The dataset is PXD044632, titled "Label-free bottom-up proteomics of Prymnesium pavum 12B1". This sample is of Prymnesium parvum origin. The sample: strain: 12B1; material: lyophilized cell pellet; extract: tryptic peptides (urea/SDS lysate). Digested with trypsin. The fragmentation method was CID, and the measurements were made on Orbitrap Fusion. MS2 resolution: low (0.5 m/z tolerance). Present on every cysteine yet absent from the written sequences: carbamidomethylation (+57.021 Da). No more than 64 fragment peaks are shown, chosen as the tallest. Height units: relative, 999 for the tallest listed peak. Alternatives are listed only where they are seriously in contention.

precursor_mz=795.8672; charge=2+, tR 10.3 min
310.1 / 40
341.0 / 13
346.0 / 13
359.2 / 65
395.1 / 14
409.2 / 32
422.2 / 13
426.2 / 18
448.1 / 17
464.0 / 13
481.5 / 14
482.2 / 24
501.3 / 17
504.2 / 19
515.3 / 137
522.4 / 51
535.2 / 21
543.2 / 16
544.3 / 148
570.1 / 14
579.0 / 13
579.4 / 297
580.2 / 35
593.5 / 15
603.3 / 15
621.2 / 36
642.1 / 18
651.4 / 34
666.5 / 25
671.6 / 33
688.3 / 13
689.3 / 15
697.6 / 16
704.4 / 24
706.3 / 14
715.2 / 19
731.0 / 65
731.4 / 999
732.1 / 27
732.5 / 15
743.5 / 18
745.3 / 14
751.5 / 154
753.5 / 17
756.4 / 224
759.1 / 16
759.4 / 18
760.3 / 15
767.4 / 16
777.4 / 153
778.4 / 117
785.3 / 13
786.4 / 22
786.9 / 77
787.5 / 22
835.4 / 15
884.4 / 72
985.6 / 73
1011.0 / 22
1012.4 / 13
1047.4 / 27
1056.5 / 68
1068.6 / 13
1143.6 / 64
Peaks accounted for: 544.3 = y5; 756.4 = y7; 884.4 = y8; 985.6 = y9; 1056.5 = y10; 1143.6 = y11; 651.4 = y13 2+; 535.2 = b6; 1047.4 = b11; 786.9 = precursor-H2O 2+
Best candidate: SSDSASATQPDGKPSR (prob. 0.99)
Modifications: none; Chemical formula: C62H103N21O28; Theoretical neutral mass: 1589.7281 Da; Bond coverage: 7 of 15; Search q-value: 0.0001; Taxon: Prymnesium parvum; Neutral mass: 1589.720 Da; Order taken from the database: S1-D3, S4-A5, P10-D11, G12-R16